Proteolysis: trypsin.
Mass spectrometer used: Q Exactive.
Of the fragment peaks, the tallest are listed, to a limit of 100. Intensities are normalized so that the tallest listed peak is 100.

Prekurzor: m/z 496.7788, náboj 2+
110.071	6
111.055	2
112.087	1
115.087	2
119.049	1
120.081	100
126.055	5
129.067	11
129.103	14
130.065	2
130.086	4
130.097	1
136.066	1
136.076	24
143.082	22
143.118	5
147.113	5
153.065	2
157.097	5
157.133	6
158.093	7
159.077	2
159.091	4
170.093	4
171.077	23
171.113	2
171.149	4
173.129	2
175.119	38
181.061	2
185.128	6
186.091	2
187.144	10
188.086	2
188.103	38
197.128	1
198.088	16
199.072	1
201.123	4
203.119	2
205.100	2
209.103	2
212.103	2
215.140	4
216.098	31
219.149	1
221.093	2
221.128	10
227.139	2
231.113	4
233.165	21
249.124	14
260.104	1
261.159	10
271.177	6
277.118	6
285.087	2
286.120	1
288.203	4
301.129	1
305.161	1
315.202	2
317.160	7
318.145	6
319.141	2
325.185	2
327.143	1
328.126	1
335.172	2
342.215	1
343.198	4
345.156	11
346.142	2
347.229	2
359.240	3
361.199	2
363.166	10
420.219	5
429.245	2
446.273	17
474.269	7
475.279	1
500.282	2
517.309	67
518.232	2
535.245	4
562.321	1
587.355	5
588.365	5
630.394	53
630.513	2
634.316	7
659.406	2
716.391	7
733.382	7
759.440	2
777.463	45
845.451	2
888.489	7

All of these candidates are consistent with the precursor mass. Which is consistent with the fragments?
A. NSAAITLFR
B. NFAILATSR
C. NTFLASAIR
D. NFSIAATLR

Answer: C, NTFLASAIR. Counting the matched b and y ions gives 1 for A, 1 for B, 10 for C and 2 for D.

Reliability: high
Peak labels:
* 112.087 = Imm-R-NH3
* 120.081 = Imm-F
* 157.133 = internal LA-CO
* 158.093 = y1-NH3
* 159.077 = internal AS
* 175.119 = y1
* 185.128 = internal LA
* 188.103 = a2
* 198.088 = b2-H2O
* 199.072 = b2-NH3
* 216.098 = b2
* 221.128 = internal TF-CO
* 231.113 = internal TF-H2O
* 233.165 = internal FL-CO
* 249.124 = internal TF
* 261.159 = internal FL
* 271.177 = y2-NH3
* 288.203 = y2
* 335.172 = a3
* 342.215 = y3-NH3
* 343.198 = internal LASA
* 345.156 = b3-H2O
* 346.142 = b3-NH3
* 359.240 = y3
* 363.166 = b3
* 429.245 = y4-NH3
* 446.273 = y4
* 500.282 = y5-NH3
* 517.309 = y5
* 630.394 = y6
* 634.316 = b6
* 777.463 = y7